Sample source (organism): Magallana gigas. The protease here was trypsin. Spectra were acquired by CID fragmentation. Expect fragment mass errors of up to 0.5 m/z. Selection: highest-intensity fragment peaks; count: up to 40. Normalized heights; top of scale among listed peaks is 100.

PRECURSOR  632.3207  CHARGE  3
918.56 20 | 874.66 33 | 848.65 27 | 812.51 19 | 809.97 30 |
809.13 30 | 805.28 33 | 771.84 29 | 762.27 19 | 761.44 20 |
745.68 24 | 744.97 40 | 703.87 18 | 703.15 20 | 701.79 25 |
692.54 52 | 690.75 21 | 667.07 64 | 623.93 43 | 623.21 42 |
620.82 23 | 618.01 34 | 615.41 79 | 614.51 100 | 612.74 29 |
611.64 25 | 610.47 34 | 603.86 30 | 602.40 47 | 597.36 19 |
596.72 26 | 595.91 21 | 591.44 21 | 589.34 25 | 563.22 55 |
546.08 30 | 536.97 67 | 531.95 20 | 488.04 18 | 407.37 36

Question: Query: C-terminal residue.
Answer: That is lysine (K).

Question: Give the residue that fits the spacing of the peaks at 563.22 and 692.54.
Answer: Between the peaks lies a gap of 129.32, matching glutamate (E), for which the residue mass is 129.04.

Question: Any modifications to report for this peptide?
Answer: No modification to report.

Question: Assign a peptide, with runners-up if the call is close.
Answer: FEDKAVEVTALEGVEMK [99%]

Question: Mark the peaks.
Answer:
- 407.37: y(3)
- 563.22: y(5)
- 692.54: y(6)
- 805.28: y(7)
- 874.66: y(16)^2
- 591.44: b(5)
- 918.56: b(8)
- 546.08: b(10)^2
- 602.40: b(11)^2
- 667.07: b(12)^2
- 744.97: b(14)^2

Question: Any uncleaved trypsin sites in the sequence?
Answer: Missed after K4; count 1.